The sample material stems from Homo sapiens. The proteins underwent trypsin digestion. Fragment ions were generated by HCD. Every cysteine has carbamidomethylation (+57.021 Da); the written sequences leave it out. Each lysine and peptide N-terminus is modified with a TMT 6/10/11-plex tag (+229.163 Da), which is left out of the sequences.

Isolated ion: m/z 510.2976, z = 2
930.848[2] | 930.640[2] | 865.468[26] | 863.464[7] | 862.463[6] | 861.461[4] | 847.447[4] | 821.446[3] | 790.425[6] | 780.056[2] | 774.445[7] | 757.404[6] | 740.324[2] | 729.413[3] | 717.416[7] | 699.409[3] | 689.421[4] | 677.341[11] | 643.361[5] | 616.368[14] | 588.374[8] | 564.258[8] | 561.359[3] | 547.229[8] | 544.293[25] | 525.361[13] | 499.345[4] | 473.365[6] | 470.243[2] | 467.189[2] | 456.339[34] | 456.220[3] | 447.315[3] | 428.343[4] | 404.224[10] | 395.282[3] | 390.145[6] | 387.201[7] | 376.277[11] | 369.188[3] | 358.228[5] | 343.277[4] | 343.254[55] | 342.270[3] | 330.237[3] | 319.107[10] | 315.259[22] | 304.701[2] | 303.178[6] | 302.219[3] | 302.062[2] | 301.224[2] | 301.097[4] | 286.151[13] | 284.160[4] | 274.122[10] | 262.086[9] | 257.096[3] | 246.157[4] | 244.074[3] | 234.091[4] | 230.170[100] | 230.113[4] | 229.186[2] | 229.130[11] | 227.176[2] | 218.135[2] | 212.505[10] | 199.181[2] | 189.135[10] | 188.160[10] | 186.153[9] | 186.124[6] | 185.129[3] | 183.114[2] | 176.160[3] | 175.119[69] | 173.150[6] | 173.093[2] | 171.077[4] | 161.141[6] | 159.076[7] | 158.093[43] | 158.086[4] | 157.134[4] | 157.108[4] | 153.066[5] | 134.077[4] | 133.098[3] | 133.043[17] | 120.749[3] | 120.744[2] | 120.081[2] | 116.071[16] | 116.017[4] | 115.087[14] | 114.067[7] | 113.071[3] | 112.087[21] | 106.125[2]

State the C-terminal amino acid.
It is arginine (R).

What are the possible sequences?
1. LLCTGAR [confident, 99%]

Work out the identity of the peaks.
112.087 (imm. R-NH3) | 133.043 (imm. C(cam)) | 157.108 (y1-H2O) | 158.093 (y1-NH3) | 175.119 (y1) | 229.130 (y2-NH3) | 230.113 (TGA internal) | 230.170 (tag ion) | 246.157 (y2) | 274.122 (y5-NH3^2) | 286.151 (y3-NH3) | 301.097 (CTG-H2O internal) | 303.178 (y3) | 315.259 (a1) | 319.107 (CTG internal) | 343.254 (b1) | 387.201 (y4-NH3) | 390.145 (CTGA internal) | 404.224 (y4) | 428.343 (a2) | 456.339 (b2) | 547.229 (y5-NH3) | 564.258 (y5) | 588.374 (a3) | 616.368 (b3) | 677.341 (y6) | 689.421 (a4) | 699.409 (b4-H2O) | 717.416 (b4) | 774.445 (b5)

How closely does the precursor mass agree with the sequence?
m/z calculated: 510.2971. Resulting error: +1.0 ppm.